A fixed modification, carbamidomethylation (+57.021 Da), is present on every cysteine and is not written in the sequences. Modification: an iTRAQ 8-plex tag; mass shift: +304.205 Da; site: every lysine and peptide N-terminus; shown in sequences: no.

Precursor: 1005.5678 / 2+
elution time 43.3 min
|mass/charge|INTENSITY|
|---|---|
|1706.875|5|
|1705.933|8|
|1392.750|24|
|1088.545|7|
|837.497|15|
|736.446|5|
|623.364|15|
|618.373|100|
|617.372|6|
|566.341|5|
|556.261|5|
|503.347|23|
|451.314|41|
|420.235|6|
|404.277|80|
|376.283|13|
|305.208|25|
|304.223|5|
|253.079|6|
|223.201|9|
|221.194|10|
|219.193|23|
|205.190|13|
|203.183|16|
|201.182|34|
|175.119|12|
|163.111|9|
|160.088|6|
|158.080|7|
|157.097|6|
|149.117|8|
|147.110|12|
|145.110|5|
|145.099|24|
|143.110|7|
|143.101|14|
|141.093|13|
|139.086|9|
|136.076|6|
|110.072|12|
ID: VVDPETLDTLGDK [99%]
Modified residues: only the fixed ones; Elemental formula: C74[13C]14H148N20[15N]2O30; Precursor mass error: +3.4 ppm; Explained intensity: 50%; Backbone bonds with an ion: 8 of 12; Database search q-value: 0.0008; Organism: Penaeus vannamei; Neutral mass: 2009.121 Da
Labelled peaks: {"376.283": "a1", "404.277": "b1", "451.314": "y1", "503.347": "b2", "556.261": "internal PETLD", "566.341": "y2", "618.373": "b3", "623.364": "y3", "736.446": "y4", "837.497": "y5", "1392.750": "y10"}

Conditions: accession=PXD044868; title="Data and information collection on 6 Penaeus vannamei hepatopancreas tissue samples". Sample species: Penaeus vannamei. Conditions of this sample: material: hepatopancreas; treatment: white spot syndrome virus infection; time: 12 h post infection. Digestion enzyme: trypsin. Instrument used: Q Exactive HF.